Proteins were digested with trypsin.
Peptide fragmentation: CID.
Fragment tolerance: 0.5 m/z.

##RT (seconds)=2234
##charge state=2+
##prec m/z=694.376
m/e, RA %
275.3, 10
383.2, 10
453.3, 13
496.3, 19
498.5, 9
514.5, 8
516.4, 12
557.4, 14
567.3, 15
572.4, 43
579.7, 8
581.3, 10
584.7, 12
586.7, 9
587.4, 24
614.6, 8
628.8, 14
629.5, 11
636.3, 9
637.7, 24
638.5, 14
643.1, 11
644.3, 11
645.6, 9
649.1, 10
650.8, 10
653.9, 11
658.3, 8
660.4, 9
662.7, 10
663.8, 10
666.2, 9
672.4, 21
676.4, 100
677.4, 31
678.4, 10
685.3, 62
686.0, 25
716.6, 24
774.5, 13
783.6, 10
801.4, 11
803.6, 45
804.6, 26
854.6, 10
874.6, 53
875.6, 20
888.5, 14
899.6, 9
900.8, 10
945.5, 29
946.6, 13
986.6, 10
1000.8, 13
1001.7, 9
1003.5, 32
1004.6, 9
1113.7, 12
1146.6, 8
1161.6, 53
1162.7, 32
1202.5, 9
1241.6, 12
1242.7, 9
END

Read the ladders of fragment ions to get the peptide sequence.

In neutral form, the 2+ precursor at m/z 694.376 has a mass of 1386.737 Da.

y ions in order from the C-terminus, measured from water plus a proton (19.018):
y2 275.3: +256.3 = perhaps K/Q + K/Q
y4 516.4: +241.1 = a gap consistent with K/Q + L/I
y5 587.4: +71.0 = A
y6 716.6: +129.2 = E
y7 803.6: +87.0 = S
y8 874.6: +71.0 = A
y9 1003.5: +128.9 = E
y11 1161.6: +158.1 = a gap consistent with A + S, or G + T
Subtracting the last y ion from MH+: 226.1 = a gap consistent with E + P, or L/I + L/I

Here is the b series, read from the N-terminus and starting from a proton (1.007):
b? 514.5: +513.5 = a stretch that the mass alone does not identify
b? 672.4: +157.9 = a gap consistent with A + S, or G + T
b? 801.4: +129.0 = E
b? 1113.7: +312.3 = perhaps R + R
b? 1241.6: +127.9 = K/Q
From the final b ion to the whole peptide (MH+ minus water): 128.1 = K/Q

Result: <226.1><158.1>EASEA<241.1>(K/Q)(K/Q), incomplete where a mass is shown.

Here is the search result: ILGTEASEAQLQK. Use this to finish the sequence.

226.1: IL, 226.168 by calculation
158.1: GT, 158.069 by calculation
241.1: QL, 241.143 by calculation
Calculated mass 1386.735 Da; observed 1386.737 Da.

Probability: 0.99
Marked peaks: parent-H2O^2 (685.3); y8 (874.6); y11 (1161.6); y7 (803.6); y11-H2O^2 (572.4); y9 (1003.5); y11 iso1 (1162.7); y7 iso1 (804.6); y5 (587.4); y6 (716.6); b7 (672.4); y8 iso1 (875.6); b5-H2O (496.3); b11 (1113.7); b12 (1241.6); y4 (516.4); b8 (801.4); b9-H2O (854.6); y11^2 (581.3); y9-NH3 (986.6); y2 (275.3); b12 iso1 (1242.7); y9 iso1 (1004.6); b5 (514.5)